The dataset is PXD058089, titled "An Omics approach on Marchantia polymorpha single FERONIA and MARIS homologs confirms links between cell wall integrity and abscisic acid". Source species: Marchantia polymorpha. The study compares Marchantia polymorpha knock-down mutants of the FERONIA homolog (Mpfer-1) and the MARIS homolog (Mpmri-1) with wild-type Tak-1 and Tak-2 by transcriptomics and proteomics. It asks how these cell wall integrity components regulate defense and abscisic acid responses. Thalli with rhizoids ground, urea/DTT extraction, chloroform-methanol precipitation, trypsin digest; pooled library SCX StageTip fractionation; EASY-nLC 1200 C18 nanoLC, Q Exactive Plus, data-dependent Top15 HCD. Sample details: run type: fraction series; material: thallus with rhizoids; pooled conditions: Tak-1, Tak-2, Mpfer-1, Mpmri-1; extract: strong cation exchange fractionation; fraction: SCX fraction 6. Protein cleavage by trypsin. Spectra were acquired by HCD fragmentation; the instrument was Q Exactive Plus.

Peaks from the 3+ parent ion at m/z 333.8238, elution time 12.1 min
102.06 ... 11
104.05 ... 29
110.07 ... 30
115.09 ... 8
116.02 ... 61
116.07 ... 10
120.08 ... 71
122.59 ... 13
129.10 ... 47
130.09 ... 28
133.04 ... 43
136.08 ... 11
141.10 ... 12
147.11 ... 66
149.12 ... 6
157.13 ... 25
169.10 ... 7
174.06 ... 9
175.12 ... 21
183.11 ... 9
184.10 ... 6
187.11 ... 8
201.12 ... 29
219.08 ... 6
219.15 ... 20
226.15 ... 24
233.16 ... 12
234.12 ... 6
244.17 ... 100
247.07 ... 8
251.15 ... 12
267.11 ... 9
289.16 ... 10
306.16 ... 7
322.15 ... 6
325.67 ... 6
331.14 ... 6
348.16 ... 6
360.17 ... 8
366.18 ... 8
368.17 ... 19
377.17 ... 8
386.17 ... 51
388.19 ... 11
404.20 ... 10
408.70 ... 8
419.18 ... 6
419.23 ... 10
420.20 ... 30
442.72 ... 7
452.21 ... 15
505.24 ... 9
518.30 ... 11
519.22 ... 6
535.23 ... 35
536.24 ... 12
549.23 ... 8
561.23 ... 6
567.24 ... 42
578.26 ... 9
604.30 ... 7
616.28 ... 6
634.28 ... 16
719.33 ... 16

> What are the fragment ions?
[(147.11, "y1"), (244.17, "y2"), (122.59, "y2^2"), (404.20, "y3"), (505.24, "y4"), (634.28, "y5"), (386.17, "y6^2"), (442.72, "y7^2"), (366.18, "b3"), (129.10, "y1-H2O"), (130.09, "y1-NH3"), (226.15, "y2-H2O"), (616.28, "y5-H2O"), (377.17, "y6-H2O^2"), (578.26, "b5-H2O"), (201.12, "a2"), (102.06, "imm. E"), (110.07, "imm. H"), (133.04, "imm. C(cam)")]

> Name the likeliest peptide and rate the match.
1. DLHETC[+57.0215]PK	99%

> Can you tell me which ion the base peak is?
m/z 244.17 is identified as y2, representing the last 2 residues (PK), charge 1+.

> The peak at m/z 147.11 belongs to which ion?
The signal at m/z 147.11 is annotated y1: the last residue (K), charge 1+.

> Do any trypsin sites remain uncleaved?
It has none.

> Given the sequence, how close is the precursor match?
From the calculated m/z, 333.8237, an error of +0.4 ppm follows.